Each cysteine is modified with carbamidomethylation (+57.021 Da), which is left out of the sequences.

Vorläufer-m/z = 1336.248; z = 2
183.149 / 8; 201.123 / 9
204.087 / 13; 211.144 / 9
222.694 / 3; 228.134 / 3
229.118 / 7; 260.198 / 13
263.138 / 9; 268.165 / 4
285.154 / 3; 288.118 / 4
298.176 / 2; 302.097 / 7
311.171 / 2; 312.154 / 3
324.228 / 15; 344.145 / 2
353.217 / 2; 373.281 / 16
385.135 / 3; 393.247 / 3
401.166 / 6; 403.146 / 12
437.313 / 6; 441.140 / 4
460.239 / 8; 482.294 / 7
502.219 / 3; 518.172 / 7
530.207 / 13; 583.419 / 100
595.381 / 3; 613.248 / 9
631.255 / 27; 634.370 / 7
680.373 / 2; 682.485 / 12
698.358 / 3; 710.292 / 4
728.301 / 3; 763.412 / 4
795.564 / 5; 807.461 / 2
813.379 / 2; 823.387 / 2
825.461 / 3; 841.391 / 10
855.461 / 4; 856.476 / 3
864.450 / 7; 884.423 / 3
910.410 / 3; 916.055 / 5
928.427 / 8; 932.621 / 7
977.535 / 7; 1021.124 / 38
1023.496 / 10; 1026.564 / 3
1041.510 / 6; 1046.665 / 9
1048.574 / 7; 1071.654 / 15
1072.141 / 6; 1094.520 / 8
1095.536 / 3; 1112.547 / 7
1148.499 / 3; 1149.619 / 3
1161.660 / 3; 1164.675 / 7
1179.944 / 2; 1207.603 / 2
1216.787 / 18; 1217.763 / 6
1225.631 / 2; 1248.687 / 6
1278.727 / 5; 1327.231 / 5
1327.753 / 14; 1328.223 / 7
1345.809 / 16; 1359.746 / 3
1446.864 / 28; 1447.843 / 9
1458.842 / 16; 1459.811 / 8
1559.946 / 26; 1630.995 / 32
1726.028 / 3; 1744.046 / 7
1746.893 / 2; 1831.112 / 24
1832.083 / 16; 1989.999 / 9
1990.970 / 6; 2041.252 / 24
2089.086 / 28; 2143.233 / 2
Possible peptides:
1. DIDGETPISLALTEGLNHLVPILIK - very strong
Molecular formula: C121H203N29O38; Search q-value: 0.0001; Organism: Psylliodes chrysocephalus; Precursor neutral mass: 2670.481 Da; Stretches of unproven order: G15-L16, P21-I22, I24-K25
Explained peaks: 260.198 -> y2, 373.281 -> y3, 583.419 -> y5, 682.485 -> y6, 795.564 -> y7, 932.621 -> y8, 1046.665 -> y9, 1216.787 -> y11, 1345.809 -> y12, 1446.864 -> y13, 1559.946 -> y14, 1630.995 -> y15, 1744.046 -> y16, 1831.112 -> y17, 916.055 -> y17++, 2041.252 -> y19, 1021.124 -> y19++, 1071.654 -> y20++, 1164.675 -> y22++, 1278.727 -> y24++, 229.118 -> b2, 344.145 -> b3, 401.166 -> b4, 530.207 -> b5, 631.255 -> b6, 728.301 -> b7, 841.391 -> b8, 928.427 -> b9, 1041.510 -> b10, 1112.547 -> b11, 1225.631 -> b12, 1989.999 -> b19, 2089.086 -> b20, 613.248 -> b6-H2O, 710.292 -> b7-H2O, 823.387 -> b8-H2O, 910.410 -> b9-H2O, 1023.496 -> b10-H2O, 1094.520 -> b11-H2O, 1207.603 -> b12-H2O, 201.123 -> a2, 1327.231 -> precursor-H2O++, 1327.753 -> precursor-NH3++, 183.149 -> int. PI-CO, 211.144 -> int. PI, 228.134 -> int. LN, 285.154 -> int. GLN, 288.118 -> int. GET, 298.176 -> int. PIS, 302.097 -> int. DGE, 324.228 -> int. PIL, 403.146 -> int. DGET, 437.313 -> int. PILI, 482.294 -> int. PISLA, 595.381 -> int. PISLAL

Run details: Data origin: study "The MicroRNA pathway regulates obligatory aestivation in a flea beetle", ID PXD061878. Sample origin: Psylliodes chrysocephalus. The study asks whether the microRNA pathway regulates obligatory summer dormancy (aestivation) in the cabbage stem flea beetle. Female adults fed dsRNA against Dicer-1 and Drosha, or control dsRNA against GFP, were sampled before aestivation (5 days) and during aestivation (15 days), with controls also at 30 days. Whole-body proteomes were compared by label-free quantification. Experimental condition: material: whole body, adult females (pool of 4). Digestion protease: trypsin. Acquisition: HCD on Q Exactive.